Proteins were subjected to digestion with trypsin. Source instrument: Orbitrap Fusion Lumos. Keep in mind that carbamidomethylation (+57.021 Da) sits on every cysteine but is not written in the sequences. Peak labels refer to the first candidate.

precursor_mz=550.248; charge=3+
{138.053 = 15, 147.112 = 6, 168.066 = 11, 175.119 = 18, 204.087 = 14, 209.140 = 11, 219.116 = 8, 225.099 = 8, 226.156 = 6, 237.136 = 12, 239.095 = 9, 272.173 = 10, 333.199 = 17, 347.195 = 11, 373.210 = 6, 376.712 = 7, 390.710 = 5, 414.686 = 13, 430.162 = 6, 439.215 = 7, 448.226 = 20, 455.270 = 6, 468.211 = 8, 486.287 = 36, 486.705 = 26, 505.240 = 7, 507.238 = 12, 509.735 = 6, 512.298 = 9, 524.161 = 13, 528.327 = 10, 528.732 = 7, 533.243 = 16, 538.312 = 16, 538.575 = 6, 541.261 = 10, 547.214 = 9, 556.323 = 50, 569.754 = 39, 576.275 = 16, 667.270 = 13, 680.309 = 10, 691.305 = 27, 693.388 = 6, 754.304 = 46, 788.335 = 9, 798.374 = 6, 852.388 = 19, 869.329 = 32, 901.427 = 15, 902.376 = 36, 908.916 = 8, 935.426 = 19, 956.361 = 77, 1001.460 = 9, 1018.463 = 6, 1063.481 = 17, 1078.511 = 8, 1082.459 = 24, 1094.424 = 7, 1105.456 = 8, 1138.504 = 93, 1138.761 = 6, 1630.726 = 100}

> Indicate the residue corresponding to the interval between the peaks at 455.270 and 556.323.
Measured gap 101.053 versus residue mass 101.048: a match to threonine (T).

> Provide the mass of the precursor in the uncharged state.
By the relation M = (m/z − 1.00728) × 3, M is 1647.722 Da.

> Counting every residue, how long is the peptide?
14 residues.

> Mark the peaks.
ion	m/z
y1	175.119
b6++	347.195
b7++	390.710
b8-H2O++	439.215
b8++	448.226
b4	455.270
y4	507.238
a5	528.327
b5-H2O	538.312
y9++	547.214
b5	556.323
y5	667.270
b6	693.388
y6	754.304
y7	869.329
y8	956.361

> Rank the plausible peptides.
RVQATHSDSCACTR (99%)

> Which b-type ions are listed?
b4, b5, b6, b7 and b8.

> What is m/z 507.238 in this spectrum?
m/z 507.238 is assigned as y4, that is, the last 4 residues (ACTR), charge 1+.

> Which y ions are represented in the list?
y1, y4, y5, y6, y7, y8 and y9.